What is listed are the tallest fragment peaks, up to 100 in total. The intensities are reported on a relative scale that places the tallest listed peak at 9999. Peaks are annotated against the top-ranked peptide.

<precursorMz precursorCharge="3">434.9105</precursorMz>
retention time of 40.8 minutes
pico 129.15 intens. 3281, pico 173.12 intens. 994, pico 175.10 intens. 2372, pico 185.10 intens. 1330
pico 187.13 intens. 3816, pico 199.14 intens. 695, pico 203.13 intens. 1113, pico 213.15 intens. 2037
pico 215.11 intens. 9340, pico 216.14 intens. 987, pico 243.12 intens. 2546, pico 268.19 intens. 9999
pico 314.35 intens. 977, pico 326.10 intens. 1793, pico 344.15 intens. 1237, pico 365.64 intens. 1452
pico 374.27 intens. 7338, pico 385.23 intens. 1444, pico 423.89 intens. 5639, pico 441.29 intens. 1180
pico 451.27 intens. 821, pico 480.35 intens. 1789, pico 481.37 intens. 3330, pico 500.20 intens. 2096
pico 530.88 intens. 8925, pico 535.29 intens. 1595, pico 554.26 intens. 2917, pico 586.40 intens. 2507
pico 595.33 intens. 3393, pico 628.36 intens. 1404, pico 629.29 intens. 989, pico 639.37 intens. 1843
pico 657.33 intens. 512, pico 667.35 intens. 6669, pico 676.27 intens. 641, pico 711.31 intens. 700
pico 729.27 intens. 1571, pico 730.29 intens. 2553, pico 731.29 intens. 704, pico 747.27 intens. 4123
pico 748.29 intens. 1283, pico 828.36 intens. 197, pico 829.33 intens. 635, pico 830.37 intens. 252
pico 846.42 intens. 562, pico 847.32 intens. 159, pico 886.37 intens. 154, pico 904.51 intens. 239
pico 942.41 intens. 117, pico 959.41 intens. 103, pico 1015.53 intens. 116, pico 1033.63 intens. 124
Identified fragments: {"y1+": 175.10, "y4+": 535.29, "y4++": 268.19, "y6+": 747.27, "y6++": 374.27, "y7+": 846.42, "y7++": 423.89, "y8+": 959.41, "y8++": 480.35, "y9++": 530.88, "y10++": 595.33, "b2+": 243.12, "b3+": 344.15, "y7-NH3+": 829.33, "y10-H2O++": 586.40, "a2+": 215.11, "b3-H2O+ or y5++": 326.10, "y6+ M+1": 748.29, "y7-NH3+ M+1": 830.37, "y7+ M+1": 847.32}
Top hit: IETLVPDFRGR - very strong, 99%
PTMs: none
Monoisotopic mass: 1301.7092 Da
Precursor mass error: +0.4 ppm
Bonds covered: 7 of 10
Measured neutral mass: 1301.710 Da

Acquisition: Enzyme: trypsin. The fragmentation method was HCD, and the measurements were made on Orbitrap Fusion. Expect fragment mass errors of up to 0.5 m/z.